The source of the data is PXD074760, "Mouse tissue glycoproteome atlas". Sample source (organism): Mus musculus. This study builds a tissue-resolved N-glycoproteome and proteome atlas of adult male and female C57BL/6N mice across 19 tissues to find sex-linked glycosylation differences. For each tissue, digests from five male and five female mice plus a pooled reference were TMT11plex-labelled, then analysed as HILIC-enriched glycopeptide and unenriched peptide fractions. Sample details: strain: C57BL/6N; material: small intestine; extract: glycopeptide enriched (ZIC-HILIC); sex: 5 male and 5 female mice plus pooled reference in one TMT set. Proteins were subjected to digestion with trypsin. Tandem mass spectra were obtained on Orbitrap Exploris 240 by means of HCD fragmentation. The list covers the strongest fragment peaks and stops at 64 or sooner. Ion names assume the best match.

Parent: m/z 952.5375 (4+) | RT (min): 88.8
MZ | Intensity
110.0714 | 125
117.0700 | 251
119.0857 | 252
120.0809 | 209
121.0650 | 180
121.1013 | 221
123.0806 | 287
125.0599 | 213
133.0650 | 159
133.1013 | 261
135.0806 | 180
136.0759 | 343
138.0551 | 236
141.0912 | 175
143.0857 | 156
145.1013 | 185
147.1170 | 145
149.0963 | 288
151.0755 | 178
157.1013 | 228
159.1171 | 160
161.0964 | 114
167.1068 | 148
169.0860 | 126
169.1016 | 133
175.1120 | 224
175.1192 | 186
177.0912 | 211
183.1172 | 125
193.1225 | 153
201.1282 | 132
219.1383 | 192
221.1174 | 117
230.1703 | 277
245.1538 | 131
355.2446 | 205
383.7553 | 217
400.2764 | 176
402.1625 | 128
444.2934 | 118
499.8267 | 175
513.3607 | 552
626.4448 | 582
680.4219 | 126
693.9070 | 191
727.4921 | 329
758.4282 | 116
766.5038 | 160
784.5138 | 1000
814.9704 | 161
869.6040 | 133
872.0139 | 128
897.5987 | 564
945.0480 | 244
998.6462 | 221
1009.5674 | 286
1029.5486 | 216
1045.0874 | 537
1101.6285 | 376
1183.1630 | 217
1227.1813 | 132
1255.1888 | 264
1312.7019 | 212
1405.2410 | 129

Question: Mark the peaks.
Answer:
784.5138	b6
626.4448	b4
897.5987	b7
513.3607	b3
1045.0874	y16++
1101.6285	y17++
136.0759	immonium Y
727.4921	b5
1009.5674	y15++
230.1703	cleaved tag
1255.1888	y20++
945.0480	y14++
998.6462	b8
1183.1630	y18++
1029.5486	y9
1312.7019	y21++
120.0809	immonium F
693.9070	y10++
175.1192	y1
400.2764	b2
814.9704	y12++
766.5038	b6-H2O
869.6040	a7
1405.2410	y23++
402.1625	int(TGQD)
680.4219	y6
110.0714	immonium H
444.2934	y4
758.4282	y11++

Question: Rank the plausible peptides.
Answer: [TMT6plex]-VALITGITGQDGSYLAEFLLEK[TMT6plex]GYEVHGIVR (99%)

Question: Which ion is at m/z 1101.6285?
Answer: At m/z 1101.6285 the ion is y17++, which denotes the last 17 residues (LAEFLLEKGYEVHGIVR), charge 2+.

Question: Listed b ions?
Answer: b2, b3, b4, b5, b6, b7 and b8.